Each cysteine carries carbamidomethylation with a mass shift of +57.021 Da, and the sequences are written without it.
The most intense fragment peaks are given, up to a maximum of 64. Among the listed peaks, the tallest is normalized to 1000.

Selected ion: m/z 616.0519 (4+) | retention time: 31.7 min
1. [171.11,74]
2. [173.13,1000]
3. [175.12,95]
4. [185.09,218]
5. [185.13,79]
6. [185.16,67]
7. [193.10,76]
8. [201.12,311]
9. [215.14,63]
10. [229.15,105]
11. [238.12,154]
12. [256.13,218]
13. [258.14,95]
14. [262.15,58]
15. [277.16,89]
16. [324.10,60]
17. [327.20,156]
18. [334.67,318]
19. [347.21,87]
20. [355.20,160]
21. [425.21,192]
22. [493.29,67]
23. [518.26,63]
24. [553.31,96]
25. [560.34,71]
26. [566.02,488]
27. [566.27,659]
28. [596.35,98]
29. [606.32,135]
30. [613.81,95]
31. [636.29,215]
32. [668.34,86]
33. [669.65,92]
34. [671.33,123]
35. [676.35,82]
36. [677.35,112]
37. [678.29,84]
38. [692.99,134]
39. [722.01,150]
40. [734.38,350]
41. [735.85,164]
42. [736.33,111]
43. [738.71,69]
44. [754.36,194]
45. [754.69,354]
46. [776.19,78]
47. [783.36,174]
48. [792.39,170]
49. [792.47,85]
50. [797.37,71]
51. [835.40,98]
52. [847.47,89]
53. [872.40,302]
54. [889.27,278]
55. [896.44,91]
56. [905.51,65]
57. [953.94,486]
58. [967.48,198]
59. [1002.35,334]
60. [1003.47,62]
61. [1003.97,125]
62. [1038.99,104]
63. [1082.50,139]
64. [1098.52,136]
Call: SLPSAVYCIEDKMAIDDKYSR (confidence 0.99)
Mods: only the fixed ones; Molecular formula: C106H169N27O36S2; Calculated monoisotopic mass: 2460.1665 Da; Share of listed intensity explained: 74%; Backbone bonds with an ion: 19 of 20; Source protein: U4/U6.U5 tri-snRNP-associated protein 1 (SART1, O43290); Residues: 667-687; Residues the ladder does not order: S1-L2
Marked peaks:
175.12	y1
262.15	y2
425.21	y3
553.31	y4
277.16	y4++
668.34	y5
334.67	y5++
783.36	y6
896.44	y7
967.48	y8
1098.52	y9
613.81	y10++
671.33	y11++
735.85	y12++
792.39	y13++
872.40	y14++
953.94	y15++
636.29	y15+++
1003.47	y16++
1038.99	y17++
692.99	y17+++
1082.50	y18++
722.01	y18+++
754.36	y19+++
566.02	y19++++
201.12	b2
173.13	a2
171.11	internal AV
185.09	internal PS
185.13	internal AI
238.12	internal PSA-H2O
256.13	internal PSA
258.14	internal SAV
324.10	internal YC
355.20	internal PSAV
518.26	internal PSAVY
678.29	internal PSAVYC
566.27	y19++++ isotope
754.69	y19+++ isotope
1003.97	y16++ isotope

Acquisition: This sample is of Homo sapiens origin. Sample conditions: strain: HEK293T; material: cells. enzyme=trypsin. The data were collected using HCD fragmentation.